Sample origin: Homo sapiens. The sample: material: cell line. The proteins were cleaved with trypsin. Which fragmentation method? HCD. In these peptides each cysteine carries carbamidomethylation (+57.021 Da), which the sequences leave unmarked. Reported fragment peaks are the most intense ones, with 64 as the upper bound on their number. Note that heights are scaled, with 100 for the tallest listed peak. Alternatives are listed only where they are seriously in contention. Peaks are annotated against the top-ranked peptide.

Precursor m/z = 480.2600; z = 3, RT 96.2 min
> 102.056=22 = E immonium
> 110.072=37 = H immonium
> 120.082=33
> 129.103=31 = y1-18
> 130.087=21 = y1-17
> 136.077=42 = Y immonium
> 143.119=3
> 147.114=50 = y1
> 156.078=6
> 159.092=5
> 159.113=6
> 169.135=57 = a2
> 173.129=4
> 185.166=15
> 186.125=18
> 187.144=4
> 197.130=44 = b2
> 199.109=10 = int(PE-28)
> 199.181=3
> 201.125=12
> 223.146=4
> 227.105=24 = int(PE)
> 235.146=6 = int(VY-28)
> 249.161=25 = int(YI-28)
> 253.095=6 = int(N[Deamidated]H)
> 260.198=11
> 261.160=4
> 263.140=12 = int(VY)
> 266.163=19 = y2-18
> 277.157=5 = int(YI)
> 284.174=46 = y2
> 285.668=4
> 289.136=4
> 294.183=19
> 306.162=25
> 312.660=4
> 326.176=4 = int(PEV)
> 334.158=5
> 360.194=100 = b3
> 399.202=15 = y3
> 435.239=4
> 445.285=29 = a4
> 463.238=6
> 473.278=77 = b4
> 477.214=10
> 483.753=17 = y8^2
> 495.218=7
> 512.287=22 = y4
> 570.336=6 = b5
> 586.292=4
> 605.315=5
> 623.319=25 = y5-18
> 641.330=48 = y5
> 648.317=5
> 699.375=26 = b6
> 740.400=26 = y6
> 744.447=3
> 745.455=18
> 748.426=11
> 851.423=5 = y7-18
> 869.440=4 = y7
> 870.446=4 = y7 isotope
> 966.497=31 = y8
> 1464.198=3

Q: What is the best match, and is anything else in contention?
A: PVYIPEVELN[Deamidated]HK
Estimated probability: 99%

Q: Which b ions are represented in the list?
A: b2, b3, b4, b5 and b6.

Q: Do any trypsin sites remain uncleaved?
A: Missed cleavages: none.

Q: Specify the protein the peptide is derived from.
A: E3 ubiquitin/ISG15 ligase TRIM25 (TRIM25, Q14258), residues 321 to 332.